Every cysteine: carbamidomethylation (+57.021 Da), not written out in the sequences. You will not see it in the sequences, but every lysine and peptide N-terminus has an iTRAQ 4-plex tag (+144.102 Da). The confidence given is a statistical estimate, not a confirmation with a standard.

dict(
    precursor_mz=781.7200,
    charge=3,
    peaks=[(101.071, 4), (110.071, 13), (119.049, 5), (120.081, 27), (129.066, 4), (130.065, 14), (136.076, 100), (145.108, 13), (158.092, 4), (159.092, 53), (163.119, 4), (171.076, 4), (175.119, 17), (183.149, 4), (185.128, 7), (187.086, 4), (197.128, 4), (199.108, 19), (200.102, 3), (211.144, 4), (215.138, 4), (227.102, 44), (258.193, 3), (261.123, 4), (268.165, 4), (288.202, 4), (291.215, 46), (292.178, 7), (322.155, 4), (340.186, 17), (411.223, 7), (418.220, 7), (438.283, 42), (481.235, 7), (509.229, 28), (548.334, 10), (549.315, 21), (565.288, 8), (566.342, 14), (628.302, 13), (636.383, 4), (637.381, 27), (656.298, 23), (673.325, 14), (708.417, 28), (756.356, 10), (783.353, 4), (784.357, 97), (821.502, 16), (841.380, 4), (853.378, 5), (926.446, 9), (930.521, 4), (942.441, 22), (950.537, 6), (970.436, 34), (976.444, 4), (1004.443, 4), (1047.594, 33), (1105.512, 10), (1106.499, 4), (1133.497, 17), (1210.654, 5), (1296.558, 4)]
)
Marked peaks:
| m/z | ion |
|---|---|
| 291.215 | y(1) |
| 438.283 | y(2) |
| 566.342 | y(3) |
| 637.381 | y(4) |
| 708.417 | y(5) |
| 821.502 | y(6) |
| 950.537 | y(7) |
| 1047.594 | y(8) |
| 1210.654 | y(9) |
| 292.178 | b(1) |
| 509.229 | b(3) |
| 656.298 | b(4) |
| 784.357 | b(5) |
| 970.436 | b(6) |
| 1133.497 | b(7) |
| 1296.558 | b(8) |
| 548.334 | y(3)-H2O |
| 549.315 | y(3)-NH3 |
| 481.235 | a(3) |
| 628.302 | a(4) |
| 942.441 | a(6) |
| 185.128 | LA internal |
| 199.108 | PE-CO internal |
| 200.102 | AQ internal |
| 227.102 | PE internal |
| 261.123 | YP internal |
| 340.186 | PEL internal |
| 411.223 | PELA internal |
| 101.071 | immonium Q |
| 120.081 | immonium F |
| 136.076 | immonium Y |
| 159.092 | immonium W |
| 145.108 | cleaved tag |
Best match: FGCFQWYYPELAAQFK
Certainty: high
Molecular formula: C109[13C]6H155N23[15N]2O26S | Share of listed intensity explained: 81% | Bond coverage: 14 of 15 | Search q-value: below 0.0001 | From protein: Protein XRP2 (Rp2, Q9EPK2) | Location: 142-157 | Protein's organism: Mus musculus | Measured neutral mass: 2342.138 Da | Residues the ladder does not order: G2-C3

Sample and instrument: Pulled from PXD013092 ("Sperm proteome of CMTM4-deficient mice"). Biological source: Mus musculus. Conditions of this sample: material: sperm; itraq mix: Cmtm4 knockout and wild type. Digestion was done with trypsin. Source instrument: Q Exactive.